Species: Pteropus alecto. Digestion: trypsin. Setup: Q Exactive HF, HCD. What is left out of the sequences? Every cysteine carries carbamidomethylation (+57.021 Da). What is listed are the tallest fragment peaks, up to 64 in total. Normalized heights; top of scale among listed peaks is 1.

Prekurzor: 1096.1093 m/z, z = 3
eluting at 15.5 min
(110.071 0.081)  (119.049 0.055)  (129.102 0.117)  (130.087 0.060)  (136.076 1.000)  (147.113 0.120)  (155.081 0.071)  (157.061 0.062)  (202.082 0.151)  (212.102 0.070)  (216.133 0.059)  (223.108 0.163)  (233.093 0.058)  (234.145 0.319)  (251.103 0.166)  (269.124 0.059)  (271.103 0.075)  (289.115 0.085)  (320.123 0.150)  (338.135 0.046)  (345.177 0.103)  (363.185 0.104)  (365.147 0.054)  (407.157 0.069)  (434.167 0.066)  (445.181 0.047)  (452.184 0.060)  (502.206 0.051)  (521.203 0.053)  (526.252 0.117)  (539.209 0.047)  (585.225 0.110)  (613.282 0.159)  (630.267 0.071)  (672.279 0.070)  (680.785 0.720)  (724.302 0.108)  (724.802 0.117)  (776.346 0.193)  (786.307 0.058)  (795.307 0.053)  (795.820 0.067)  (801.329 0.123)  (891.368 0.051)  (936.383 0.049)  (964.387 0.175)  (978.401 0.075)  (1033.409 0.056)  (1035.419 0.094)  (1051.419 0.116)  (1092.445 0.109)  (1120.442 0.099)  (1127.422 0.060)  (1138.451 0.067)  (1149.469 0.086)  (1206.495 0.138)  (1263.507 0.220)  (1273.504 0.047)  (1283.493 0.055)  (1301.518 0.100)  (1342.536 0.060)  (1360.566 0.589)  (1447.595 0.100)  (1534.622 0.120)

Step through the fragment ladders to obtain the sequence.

With m/z 1096.1093 and charge 3+, the precursor has a neutral mass of 3285.306 Da.

y series from the C-terminal end, starting value H2O + H+ (19.018):
y1 147.113: +128.095 = K
y2 234.145: +87.032 = S
y3 363.185: +129.040 = E
y4 526.252: +163.067 = Y
y5 613.282: +87.030 = S
y6 776.346: +163.064 = Y
y7 891.368: +115.022 = D
y8 978.401: +87.033 = S
y9 1035.419: +57.018 = G
y10 1092.445: +57.026 = G
y11 1149.469: +57.024 = G
y12 1206.495: +57.026 = G
y13 1263.507: +57.012 = G
y14 1360.566: +97.059 = P
y15 1447.595: +87.029 = S
y16 1534.622: +87.027 = S
What remains between the final y ion and the whole peptide (MH+)? 1751.69 = a gap of unknown composition

Beginning at a proton (1.007), read the b ions from the N-terminus:
b ion 445.181: +444.174 = a gap of unknown composition
b ion 502.206: +57.025 = G
b ion 630.267: +128.061 = Q
b ion 801.329: +171.062 = a gap, perhaps G + N
b ion 964.387: +163.058 = Y
b ion 1051.419: +87.032 = S
b ion 1138.451: +87.032 = S
b ion 1301.518: +163.067 = Y

Between the cleavages of b 1301.518 and y 1534.622, by the precursor mass: 451.18 = a gap of unknown composition

Together the steps give <gap 444.174>GQ<gap 171.062>YSSY<gap 451.18>SSPGGGGGSDYSYESK, with each open stretch written as its mass.

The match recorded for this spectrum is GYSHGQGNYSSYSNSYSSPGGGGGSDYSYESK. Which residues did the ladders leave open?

GYSH accounts for the 444.174 gap (calc. 444.176).
GN accounts for the 171.062 gap (calc. 171.064).
SNSY accounts for the 451.18 gap (calc. 451.170).
The whole peptide comes to 3285.303 Da, against 3285.306 measured.

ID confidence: 99%
Annotation:
110.071: imm(H)
129.102: y1-H2O+
130.087: y1-NH3+
136.076: imm(Y)
147.113: y1+
155.081: int PG
202.082: int SN
212.102: int PGG
216.133: y2-H2O+
223.108: int YS-CO
233.093: int YS-H2O
234.145: y2+
251.103: int YS
269.124: int PGGG
271.103: int SNS-H2O
289.115: int SNS
320.123: int YSS-H2O
338.135: int YSS
345.177: y3-H2O+
363.185: y3+
365.147: int NYS
445.181: b4+
502.206: b5+
526.252: y4+
613.282: y5+
630.267: b6+
672.279: y14-NH3++
680.785: y14++
724.302: y15++
724.802: y15++ M+1
776.346: y6+
786.307: b15-H2O++
795.307: b15++
801.329: b8+
891.368: y7+
964.387: b9+
978.401: y8+
1033.409: b10-H2O+
1035.419: y9+
1051.419: b10+
1092.445: y10+
1120.442: b11-H2O+
1138.451: b11+
1149.469: y11+
1206.495: y12+
1263.507: y13+
1283.493: b12-H2O+
1301.518: b12+
1342.536: y14-H2O+
1360.566: y14+
1447.595: y15+
1534.622: y16+